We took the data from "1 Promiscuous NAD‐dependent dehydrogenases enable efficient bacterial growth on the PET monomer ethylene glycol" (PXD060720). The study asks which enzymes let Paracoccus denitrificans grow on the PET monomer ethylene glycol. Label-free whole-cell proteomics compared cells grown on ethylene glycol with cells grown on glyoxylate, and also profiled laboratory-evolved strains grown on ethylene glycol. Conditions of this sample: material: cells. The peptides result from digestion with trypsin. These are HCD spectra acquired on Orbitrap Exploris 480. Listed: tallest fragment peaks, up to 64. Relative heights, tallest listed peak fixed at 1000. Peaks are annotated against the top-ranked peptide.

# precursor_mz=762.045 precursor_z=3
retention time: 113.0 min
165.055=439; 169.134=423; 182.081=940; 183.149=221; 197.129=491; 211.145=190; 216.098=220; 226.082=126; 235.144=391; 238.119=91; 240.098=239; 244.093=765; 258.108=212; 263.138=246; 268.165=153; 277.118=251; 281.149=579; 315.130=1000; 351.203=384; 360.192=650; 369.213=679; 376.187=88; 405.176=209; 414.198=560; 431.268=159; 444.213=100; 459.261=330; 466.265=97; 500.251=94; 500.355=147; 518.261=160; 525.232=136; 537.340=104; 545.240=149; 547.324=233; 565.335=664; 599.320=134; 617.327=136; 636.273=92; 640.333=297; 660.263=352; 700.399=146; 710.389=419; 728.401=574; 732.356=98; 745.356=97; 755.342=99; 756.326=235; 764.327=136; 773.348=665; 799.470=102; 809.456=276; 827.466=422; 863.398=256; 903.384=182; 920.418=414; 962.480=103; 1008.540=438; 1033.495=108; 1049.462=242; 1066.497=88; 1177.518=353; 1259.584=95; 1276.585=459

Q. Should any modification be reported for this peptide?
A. No modifications to list.

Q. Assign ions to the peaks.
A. y1 = 182.081; y2 = 281.149; y3 = 444.213; y5 = 640.333; y9 = 1008.540; b2 = 244.093; b3 = 315.130; b4 = 414.198; b5 = 545.240; b6 = 660.263; b7 = 773.348; b8 = 920.418; b9 = 1049.462; b10 = 1177.518; b11 = 1276.585; y2-H2O = 263.138; b2-H2O = 226.082; b7-H2O = 755.342; b7-NH3 = 756.326; b8-NH3 = 903.384; a2 = 216.098; a7 = 745.356; int VP-CO = 169.134; int PI-CO = 183.149; int VP = 197.129; int PI = 211.145; int EQ-H2O = 240.098; int EQ = 258.108; int PIG = 268.165; int FE = 277.118; int PVY = 360.192; int PIGT = 369.213; int DLF = 376.187; int FEQ = 405.176; int PVYV = 459.261; int PIGTP = 466.265; int LFEQ = 518.261; int PIGTPV = 565.335

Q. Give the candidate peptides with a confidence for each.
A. NEAVMDLFEQVPIGTPVYVY
How sure: 99%
Other candidates: none close

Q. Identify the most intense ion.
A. The identity of the m/z 315.130 peak is b3: the first 3 residues (NEA), charge 1+.